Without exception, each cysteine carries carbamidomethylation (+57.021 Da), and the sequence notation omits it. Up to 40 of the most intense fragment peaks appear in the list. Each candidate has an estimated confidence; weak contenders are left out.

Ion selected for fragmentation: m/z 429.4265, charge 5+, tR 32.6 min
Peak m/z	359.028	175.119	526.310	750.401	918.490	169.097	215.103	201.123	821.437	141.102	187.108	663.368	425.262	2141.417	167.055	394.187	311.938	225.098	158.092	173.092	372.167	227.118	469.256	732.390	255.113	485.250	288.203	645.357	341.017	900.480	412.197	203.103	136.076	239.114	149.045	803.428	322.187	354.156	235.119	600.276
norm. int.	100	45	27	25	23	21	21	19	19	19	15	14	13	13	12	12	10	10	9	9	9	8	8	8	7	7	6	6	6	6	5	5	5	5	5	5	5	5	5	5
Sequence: VDLSFHPTQSLPASHTHLR [99%]
Modified residues: none; Calculated monoisotopic mass: 2142.0970 Da; Error: -0.4 ppm; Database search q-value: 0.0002; Protein: Alpha-2-macroglobulin (A2M, F6QAD8); Position in protein: 570-588; Taxon: Equus caballus; Measured neutral mass: 2142.096 Da
Peak labels: 141.10 -> PA-CO internal; 158.09 -> y1-NH3; 169.10 -> PA internal; 175.12 -> y1; 187.11 -> a2; 201.12 -> LS internal; 215.10 -> b2; 225.10 -> SH internal; 235.12 -> HP internal; 239.11 -> HT internal; 288.20 -> y2; 354.16 -> SFH-H2O internal; 372.17 -> SFH internal; 425.26 -> y3; 485.25 -> LSFH internal; 526.31 -> y4; 645.36 -> y5-H2O; 663.37 -> y5; 732.39 -> y6-H2O; 750.40 -> y6; 803.43 -> y7-H2O; 821.44 -> y7; 900.48 -> y8-H2O; 918.49 -> y8

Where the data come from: The sample derives from Equus caballus. Sample conditions: material: synovial fluid; health: osteochondrosis; extract: ProteoMiner low-abundance protein enrichment, on-bead tryptic digest. Proteolysis: trypsin. MS used: Q Exactive.